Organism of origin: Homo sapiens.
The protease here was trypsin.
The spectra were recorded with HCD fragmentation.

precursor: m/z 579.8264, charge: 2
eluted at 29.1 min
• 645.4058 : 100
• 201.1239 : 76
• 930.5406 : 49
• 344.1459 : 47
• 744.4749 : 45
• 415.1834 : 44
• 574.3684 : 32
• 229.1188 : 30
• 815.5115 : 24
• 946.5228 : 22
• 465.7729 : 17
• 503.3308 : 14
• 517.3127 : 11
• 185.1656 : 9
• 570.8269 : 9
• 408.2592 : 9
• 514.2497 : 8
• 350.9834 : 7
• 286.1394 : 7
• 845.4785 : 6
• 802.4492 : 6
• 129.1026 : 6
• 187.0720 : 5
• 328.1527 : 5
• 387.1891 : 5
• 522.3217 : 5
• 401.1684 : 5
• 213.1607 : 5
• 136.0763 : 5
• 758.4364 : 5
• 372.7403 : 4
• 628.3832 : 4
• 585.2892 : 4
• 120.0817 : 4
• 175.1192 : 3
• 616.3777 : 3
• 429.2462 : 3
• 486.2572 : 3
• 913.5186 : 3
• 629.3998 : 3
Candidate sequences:
  DIN[Deamidated]AVAASLRK | 99%
Mods: deamidation on N3; Precursor mass error: -1.9 ppm; Explained intensity: 83%; Measured neutral mass: 1157.638 Da; Residues the ladder does not order: D1-I2, S8-K11
Ion assignments: 503.3308 = y4 | 574.3684 = y5 | 645.4058 = y6 | 744.4749 = y7 | 372.7403 = y7++ | 815.5115 = y8 | 408.2592 = y8++ | 930.5406 = y9 | 465.7729 = y9++ | 229.1188 = b2 | 344.1459 = b3 | 415.1834 = b4 | 514.2497 = b5 | 585.2892 = b6 | 129.1026 = y1-H2O | 628.3832 = y6-NH3 | 913.5186 = y9-NH3 | 201.1239 = a2 | 387.1891 = a4 | 486.2572 = a5 | 570.8269 = precursor-H2O++ | 187.0720 = int. N[Deamidated]A | 286.1394 = int. N[Deamidated]AV